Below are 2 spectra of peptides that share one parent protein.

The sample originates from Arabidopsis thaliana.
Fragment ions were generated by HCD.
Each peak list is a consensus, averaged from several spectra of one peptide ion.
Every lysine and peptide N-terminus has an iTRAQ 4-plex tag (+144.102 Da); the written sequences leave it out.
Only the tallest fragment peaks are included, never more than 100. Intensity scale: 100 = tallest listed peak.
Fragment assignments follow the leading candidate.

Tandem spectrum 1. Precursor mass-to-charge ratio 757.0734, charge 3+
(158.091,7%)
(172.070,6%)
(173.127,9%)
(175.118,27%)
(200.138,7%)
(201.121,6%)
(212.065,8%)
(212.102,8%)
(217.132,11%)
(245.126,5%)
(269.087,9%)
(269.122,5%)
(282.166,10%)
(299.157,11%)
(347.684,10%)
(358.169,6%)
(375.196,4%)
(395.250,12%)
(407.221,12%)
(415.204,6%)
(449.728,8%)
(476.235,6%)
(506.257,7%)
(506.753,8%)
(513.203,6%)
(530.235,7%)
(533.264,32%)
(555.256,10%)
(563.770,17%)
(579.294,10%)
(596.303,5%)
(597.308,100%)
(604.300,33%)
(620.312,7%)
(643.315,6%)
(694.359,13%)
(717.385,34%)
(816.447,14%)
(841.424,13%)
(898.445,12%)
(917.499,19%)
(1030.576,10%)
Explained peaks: 175.12: y1; 375.20: y3; 533.26: y5; 604.30: y6; 717.39: y7; 816.45: y8; 917.50: y9; 1030.58: y10; 282.17: b1; 395.25: b2; 597.31: b4; 299.16: b4(2+); 694.36: b5; 347.68: b5(2+); 841.42: b6; 898.45: b7; 449.73: b7(2+); 506.75: b8(2+); 563.77: b9(2+); 620.31: b10(2+); 158.09: y1-17; 358.17: y3-17; 579.29: b4-18; 555.26: b9-17(2+); 172.07: int GN; 173.13: int LS-28; 201.12: int LS; 217.13: int PF-28; 245.13: int PF; 530.24: int PFGNN; 643.32: int PFGNNL
Hits: {"HLSDPFGNNLLTVIAGTAER": "99%"}

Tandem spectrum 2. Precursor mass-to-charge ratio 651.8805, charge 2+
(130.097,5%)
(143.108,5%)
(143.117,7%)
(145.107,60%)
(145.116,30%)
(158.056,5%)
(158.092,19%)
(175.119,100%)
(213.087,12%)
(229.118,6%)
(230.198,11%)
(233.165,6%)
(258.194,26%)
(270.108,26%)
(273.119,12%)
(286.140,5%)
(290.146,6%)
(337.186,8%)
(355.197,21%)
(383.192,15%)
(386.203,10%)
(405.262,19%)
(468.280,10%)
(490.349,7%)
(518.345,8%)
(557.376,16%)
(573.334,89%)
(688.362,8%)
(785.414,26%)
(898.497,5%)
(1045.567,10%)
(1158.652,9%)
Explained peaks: 175.12: y1; 290.15: y2; 573.33: y5; 688.36: y6; 785.41: y7; 898.50: y8; 1045.57: y9; 258.19: b1; 405.26: b2; 518.35: b3; 158.09: y1-17; 273.12: y2-17; 386.20: y3-17; 230.20: a1; 490.35: a3; 213.09: int PD; 229.12: int LD; 270.11: int PDG; 286.14: int DGL; 383.19: int LPDG; 145.11: whole tag
Hits: {"IFLPDGLLDR": "99%"}

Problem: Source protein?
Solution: Chlorophyll a-b binding protein CP26, chloroplastic (LHCB5, Q9XF89).

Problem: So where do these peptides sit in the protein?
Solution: IFLPDGLLDR (69-78), HLSDPFGNNLLTVIAGTAER (257-276).

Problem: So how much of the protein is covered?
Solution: 30 of 280 residues (11%).